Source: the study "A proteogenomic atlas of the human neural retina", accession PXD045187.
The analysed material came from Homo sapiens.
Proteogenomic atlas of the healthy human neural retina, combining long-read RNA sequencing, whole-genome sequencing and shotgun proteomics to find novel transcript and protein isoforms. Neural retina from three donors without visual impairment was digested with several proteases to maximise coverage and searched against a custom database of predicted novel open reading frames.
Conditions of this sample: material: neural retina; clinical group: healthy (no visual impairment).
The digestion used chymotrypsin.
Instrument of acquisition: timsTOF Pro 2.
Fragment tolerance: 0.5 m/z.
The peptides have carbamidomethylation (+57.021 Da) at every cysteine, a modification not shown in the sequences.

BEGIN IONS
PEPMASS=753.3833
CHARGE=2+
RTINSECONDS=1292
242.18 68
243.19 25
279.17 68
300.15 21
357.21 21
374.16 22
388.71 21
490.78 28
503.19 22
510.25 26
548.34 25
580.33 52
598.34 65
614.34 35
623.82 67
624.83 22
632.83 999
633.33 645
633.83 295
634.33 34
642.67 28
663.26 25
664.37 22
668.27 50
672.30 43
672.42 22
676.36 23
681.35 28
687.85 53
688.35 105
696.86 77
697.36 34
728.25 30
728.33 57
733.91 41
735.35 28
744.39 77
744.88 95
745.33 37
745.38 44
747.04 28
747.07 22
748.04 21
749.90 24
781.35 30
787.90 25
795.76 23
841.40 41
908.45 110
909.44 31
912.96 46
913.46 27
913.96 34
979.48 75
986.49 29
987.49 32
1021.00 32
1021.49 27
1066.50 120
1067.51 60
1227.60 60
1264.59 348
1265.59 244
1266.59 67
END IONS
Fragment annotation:
y12^2	632.83
y12	1264.59
y12 13C	1265.59
y10	1066.50
y8	908.45
y13^2	696.86
precursor-H2O^2	744.39
y9	979.48
y2	279.17
b2	242.18
b6	598.34
y10 13C	1067.51
b12	1227.60
b6-H2O	580.33
y8 13C	909.44
b5-NH3	510.25
y4	548.34
y5	663.26
Candidates, best first:
* IQPTSAGSTDRLPY - almost certain
Modified residues: none; Formula: C65H104N18O23; Error: -0.1 ppm; Matched intensity: 50%; Bond coverage: 8 of 13; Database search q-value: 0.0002; Protein match: Isoform 4 of Microtubule-associated protein 2 (MAP2, P11137-4); Location: 210-223; Species: Homo sapiens; Observed mass: 1504.752 Da; Order not shown by the fragments: P3-T4, G7-T9, R11-L12, P13-Y14